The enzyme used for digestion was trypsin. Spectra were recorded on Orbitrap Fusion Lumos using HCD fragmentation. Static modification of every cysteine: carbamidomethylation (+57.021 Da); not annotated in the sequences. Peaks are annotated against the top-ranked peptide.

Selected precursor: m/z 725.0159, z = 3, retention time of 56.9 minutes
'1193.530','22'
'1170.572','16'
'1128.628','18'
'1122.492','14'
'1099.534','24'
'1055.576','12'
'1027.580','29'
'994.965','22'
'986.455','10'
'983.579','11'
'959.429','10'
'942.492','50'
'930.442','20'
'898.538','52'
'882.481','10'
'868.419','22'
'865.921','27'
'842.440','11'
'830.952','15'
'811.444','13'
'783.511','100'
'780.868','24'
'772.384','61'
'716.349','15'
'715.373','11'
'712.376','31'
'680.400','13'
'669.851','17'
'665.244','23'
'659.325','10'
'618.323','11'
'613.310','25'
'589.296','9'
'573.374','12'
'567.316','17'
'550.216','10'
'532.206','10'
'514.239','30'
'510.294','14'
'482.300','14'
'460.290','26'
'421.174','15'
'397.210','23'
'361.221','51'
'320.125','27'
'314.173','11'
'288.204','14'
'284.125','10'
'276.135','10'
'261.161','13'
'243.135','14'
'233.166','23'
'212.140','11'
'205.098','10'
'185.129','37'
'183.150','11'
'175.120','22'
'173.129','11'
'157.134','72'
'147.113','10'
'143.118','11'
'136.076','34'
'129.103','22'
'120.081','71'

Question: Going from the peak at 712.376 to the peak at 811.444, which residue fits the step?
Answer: Gap 99.068: valine (V), residue mass 99.068.

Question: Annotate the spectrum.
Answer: 175.120 -> y1 +R, 514.239 -> y4 +SHD, 712.376 -> y6 +VV, 811.444 -> y7 +V, 882.481 -> y8 +A, 1099.534 -> y10 +GC, 1170.572 -> y11 +A, 659.325 -> y12^2 +F, 716.349 -> y13^2 +N, 780.868 -> y14^2 +E, 865.921 -> y16^2 +GL, 930.442 -> y17^2 +E, 994.965 -> y18^2 +E, 185.129 -> b2 +AL, 314.173 -> b3 +E, 986.455 -> b9-17, 157.134 -> a2, 276.135 -> internal FAG, 120.081 -> Imm-F

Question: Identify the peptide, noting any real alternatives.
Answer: ALEEGLENFAGCAVVVSHDR
Match probability: 99%
Probably mixed in: FGDTEDPLLVSVR [z=2] - 205.098 -> b2, 320.125 -> b3, 361.221 -> y3, 421.174 -> b4, 460.290 -> y4, 550.216 -> b5, 573.374 -> y5, 665.244 -> b6, 783.511 -> y7, 898.538 -> y8, 1027.580 -> y9, 1128.628 -> y10